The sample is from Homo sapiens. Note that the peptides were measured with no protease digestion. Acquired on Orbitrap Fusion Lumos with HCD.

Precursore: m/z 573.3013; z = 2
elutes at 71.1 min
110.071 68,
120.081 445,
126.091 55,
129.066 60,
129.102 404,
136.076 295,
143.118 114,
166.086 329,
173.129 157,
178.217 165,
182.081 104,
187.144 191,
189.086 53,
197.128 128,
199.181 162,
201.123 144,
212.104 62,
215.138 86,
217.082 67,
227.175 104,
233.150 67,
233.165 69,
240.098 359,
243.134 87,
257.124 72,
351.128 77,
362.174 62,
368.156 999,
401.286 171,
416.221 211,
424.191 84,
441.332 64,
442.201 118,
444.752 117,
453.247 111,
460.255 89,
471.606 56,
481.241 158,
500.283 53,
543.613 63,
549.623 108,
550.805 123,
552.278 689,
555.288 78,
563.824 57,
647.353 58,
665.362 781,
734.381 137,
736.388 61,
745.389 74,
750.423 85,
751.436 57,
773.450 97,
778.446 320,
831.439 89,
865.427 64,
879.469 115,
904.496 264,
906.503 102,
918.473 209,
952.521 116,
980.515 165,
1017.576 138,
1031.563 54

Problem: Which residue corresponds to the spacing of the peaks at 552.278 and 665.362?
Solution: The spacing comes out at 113.084. That corresponds to leucine or isoleucine (L/I), residue mass 113.084.

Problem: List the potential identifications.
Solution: [-17.0265]-QQQIIRETF, probability 0.99

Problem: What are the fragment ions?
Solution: 166.086 y1, 552.278 y4, 665.362 y5, 778.446 y6, 906.503 y7, 240.098 b2, 368.156 b3, 481.241 b4, 750.423 b6, 879.469 b7, 980.515 b8, 647.353 y5-H2O, 444.752 y7-H2O^2+, 351.128 b3-NH3, 212.104 a2, 453.247 a4, 952.521 a8, 199.181 II-CO internal, 227.175 II internal, 257.124 QQ internal, 500.283 IRET internal, 120.081 Imm-F

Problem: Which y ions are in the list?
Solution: y1, y4, y5, y6 and y7.